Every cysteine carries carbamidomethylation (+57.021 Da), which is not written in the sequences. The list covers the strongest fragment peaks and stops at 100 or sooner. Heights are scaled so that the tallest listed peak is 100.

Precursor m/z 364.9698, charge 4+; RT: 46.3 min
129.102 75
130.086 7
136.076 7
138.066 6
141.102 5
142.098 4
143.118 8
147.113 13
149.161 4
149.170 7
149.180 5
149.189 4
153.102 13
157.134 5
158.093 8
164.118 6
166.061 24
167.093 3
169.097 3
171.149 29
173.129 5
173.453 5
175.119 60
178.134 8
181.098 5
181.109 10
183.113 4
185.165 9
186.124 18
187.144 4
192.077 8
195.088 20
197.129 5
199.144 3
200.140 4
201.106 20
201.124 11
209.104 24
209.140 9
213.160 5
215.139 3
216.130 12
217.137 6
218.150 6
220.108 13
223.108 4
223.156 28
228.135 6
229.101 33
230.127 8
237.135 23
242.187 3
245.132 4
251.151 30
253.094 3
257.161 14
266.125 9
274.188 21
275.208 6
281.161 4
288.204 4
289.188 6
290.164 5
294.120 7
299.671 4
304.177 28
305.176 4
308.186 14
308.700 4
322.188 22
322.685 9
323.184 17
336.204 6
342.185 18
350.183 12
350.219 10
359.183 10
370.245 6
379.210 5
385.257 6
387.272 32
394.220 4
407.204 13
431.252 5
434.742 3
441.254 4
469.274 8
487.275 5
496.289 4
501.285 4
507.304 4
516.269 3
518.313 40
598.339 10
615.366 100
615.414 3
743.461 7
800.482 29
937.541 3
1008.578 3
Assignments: y1-NH3 (158.093), a2 (171.149), y1 (175.119), b2 (199.144), y2-NH3 (257.161), AHG internal (266.125), y2 (274.188), y5-NH3++ (299.671), y5++ (308.186), HLA internal (322.188), HGK internal (323.184), b3 (336.204), PMI internal (342.185), VHL internal (350.219), y3-NH3 (370.245), LAHG internal (379.210), y3 (387.272), AHGK internal (394.220), PMIV internal (441.254), y8++ (469.274), y4-NH3 (501.285), y4 (518.313), y5-NH3 (598.339), y5 (615.366), y6 (743.461), y7 (800.482), y8 (937.541), y9 (1008.578)
Assignment: VVHLAHGKPMIVR (confident)
Modified residues: none
Elemental formula: C66H113N21O14S
Calculated monoisotopic mass: 1455.8497 Da
Error: +0.3 ppm
Explained intensity: 41%
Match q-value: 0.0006
Source protein: Bifunctional protein GlmU (glmU, Q8RHM3)
Residues: 21-33
Residues whose order the peaks leave open: none

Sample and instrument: The sample originates from Fusobacterium nucleatum subsp. nucleatum ATCC 23726. Experimental condition: strain: ATCC 23726; material: cells; genome: NZ_CP028109.1. Enzyme: trypsin. Instrument: Orbitrap Fusion (fragmentation by HCD).